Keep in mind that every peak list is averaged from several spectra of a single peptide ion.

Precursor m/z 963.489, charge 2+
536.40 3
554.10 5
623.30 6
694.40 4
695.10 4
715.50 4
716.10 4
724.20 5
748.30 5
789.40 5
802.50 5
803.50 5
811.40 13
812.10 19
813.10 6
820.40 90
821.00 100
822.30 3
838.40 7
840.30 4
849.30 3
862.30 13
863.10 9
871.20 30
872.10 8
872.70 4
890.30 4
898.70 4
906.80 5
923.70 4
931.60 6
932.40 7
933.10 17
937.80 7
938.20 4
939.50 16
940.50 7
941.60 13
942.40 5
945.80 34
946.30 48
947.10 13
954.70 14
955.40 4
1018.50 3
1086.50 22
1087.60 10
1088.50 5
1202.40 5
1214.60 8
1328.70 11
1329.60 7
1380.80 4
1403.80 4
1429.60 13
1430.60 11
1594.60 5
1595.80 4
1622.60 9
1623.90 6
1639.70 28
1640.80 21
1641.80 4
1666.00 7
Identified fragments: [(536.40, "y5+"), (623.30, "y6+ +S"), (724.20, "y7+ +T"), (838.40, "y8+ +N"), (939.50, "y9+ +T"), (1086.50, "y10+ +F"), (1214.60, "y11+ +K"), (1328.70, "y12+ +N"), (1429.60, "y13+ +T"), (1639.70, "y15+ +PI"), (820.40, "y15++"), (871.20, "y16++ +T"), (840.30, "b8+"), (1594.60, "b15+"), (1666.00, "b16+ +A"), (811.40, "y15-H2O++"), (694.40, "b7-H2O+"), (822.30, "b8-H2O+"), (954.70, "parent-H2O++"), (940.50, "y9+ M+1"), (1087.60, "y10+ M+1"), (1329.60, "y12+ M+1"), (1430.60, "y13+ M+1"), (1640.80, "y15+ M+1")]
ID: NATPITNKFTNTSGFANK, very strong, 99%
Mods: none
Elemental formula: C84H132N24O28
Monoisotopic mass: 1924.9643 Da
Explained intensity: 45%
Bonds covered: 13 of 17
Protein's organism: Escherichia coli

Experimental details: The sample originates from Escherichia coli. Acquired with CID fragmentation. Fragments were measured at unit resolution, so match them within 0.5 m/z.